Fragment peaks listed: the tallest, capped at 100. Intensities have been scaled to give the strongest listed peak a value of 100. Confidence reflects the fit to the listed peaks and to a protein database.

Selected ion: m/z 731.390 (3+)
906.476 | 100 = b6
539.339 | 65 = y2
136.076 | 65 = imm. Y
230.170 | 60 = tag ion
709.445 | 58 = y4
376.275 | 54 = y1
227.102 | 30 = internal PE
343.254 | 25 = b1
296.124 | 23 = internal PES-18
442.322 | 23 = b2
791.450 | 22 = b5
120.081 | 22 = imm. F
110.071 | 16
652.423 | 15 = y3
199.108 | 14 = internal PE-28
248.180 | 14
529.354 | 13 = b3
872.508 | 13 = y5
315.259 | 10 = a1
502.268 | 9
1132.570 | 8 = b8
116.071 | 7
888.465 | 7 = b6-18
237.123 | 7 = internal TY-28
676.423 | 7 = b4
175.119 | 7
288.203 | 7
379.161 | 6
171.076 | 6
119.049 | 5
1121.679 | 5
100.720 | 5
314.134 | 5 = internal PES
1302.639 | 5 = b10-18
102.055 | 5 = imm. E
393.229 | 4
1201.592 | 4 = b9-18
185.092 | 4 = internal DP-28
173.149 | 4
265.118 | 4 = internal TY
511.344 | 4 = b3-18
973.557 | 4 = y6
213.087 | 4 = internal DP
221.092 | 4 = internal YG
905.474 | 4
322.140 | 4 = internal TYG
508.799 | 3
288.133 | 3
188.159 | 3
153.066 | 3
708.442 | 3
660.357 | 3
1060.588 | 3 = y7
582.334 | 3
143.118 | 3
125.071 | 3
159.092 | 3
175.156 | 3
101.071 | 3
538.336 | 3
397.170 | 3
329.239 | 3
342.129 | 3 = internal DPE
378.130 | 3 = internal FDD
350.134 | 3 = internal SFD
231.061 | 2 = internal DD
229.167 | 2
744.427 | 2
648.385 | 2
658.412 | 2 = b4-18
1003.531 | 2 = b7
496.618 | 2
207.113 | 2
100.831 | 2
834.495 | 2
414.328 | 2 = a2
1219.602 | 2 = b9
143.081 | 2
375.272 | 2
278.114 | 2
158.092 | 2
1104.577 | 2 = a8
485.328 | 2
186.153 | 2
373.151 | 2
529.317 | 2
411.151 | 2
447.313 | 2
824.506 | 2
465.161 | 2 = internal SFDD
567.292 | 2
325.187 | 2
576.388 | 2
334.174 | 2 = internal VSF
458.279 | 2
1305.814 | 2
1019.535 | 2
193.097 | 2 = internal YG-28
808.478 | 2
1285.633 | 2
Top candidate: [TMT6plex]-LVSFDDPESTYGLYK[TMT6plex] [0.99]
Modified residues: a TMT 6/10/11-plex tag on the N-terminus and a TMT 6/10/11-plex tag on K15
Formula: C96[13C]8H156N18[15N]2O31
Cleavages seen: 14 of 14
From protein: 6-phosphogluconolactonase (PGLS, I3J0J1)
Protein's organism: Oreochromis niloticus
Measured neutral mass: 2191.148 Da
Order taken from the database: none

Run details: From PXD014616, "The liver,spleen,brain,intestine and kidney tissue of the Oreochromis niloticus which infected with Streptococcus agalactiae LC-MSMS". The sample under study is from Oreochromis niloticus niloticus. Conditions of this sample: fraction: 10. The digesting enzyme was trypsin. These are HCD spectra acquired on Q Exactive.